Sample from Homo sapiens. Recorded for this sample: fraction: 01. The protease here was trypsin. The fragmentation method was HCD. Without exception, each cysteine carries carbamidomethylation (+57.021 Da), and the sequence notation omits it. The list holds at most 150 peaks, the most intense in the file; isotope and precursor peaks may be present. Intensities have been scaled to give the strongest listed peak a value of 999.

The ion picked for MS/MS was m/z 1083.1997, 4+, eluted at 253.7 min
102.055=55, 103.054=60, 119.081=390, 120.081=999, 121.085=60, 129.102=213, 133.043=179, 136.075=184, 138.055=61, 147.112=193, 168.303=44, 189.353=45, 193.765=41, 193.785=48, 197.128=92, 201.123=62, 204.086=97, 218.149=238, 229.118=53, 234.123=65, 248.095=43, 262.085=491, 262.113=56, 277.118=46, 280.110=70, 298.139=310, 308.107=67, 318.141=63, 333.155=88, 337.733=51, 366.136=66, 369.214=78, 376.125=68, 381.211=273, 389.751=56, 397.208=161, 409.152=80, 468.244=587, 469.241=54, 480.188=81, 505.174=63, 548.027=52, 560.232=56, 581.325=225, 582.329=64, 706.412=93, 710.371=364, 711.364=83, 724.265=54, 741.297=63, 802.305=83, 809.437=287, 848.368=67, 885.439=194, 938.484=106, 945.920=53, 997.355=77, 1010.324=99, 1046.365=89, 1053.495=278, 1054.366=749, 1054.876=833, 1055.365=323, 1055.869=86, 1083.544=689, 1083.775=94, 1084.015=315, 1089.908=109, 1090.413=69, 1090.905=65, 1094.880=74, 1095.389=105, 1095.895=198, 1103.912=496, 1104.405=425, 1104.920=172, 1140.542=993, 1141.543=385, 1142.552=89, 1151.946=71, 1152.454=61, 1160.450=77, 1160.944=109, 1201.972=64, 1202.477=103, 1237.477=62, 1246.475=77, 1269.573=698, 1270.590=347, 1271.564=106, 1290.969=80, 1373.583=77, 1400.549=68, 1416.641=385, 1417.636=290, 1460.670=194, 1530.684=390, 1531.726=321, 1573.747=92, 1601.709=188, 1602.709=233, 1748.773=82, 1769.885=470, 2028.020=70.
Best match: TCNCETEDYGEKFDENDVITCFANFESDEVELSYAK with an M+1 precursor
Conf.: high
Next best: none in contention
Mods: only the fixed ones
Calculated monoisotopic mass: 4327.7668 Da
Backbone bonds with an ion: 21 of 35
Protein match: Heterogeneous nuclear ribonucleoprotein U (HNRNPU, Q00839)
Residues: 388-423
Measured neutral mass: 4328.770 Da (M+1 peak)
Marked peaks: imm E = 102.055 | imm F = 120.081 | imm F 13C = 121.085 | y1-H2O = 129.102 | imm C(cam) = 133.043 | imm Y = 136.075 | y1 = 147.112 | y2-NH3 = 201.123 | y2 = 218.149 | internal EV = 229.118 | b2 = 262.085 | internal FE = 277.118 | internal CF-CO = 280.110 | internal CF = 308.107 | internal FAN = 333.155 | b3 = 376.125 | y3 = 381.211 | internal TCF = 409.152 | y4 = 468.244 | internal TCFA = 480.188 | y5 = 581.325 | y5 13C = 582.329 | y6 = 710.371 | y7 = 809.437 | y8 = 938.484 | y16-H2O^2 = 945.920 | b8 = 1010.324 | y9 = 1053.495 | b17^2 = 1054.366 | b17^2 13C = 1054.876 | b18-H2O^2 = 1094.880 | b18-H2O^2 13C = 1095.389 | b18-H2O^2 13C2 = 1095.895 | b18^2 = 1103.912 | b18^2 13C = 1104.405 | y10 = 1140.542 | y10 13C = 1141.543 | y10 13C2 = 1142.552 | b19-NH3^2 = 1151.946 | b19-NH3^2 13C = 1152.454 | b19^2 = 1160.450 | b19^2 13C = 1160.944 | b20-H2O^2 = 1201.972 | b20-H2O^2 13C = 1202.477 | y11 = 1269.573 | b21^2 = 1290.969 | y12 = 1416.641 | y12 13C = 1417.636 | y13 = 1530.684 | y14 = 1601.709 | y14 13C = 1602.709 | y15 = 1748.773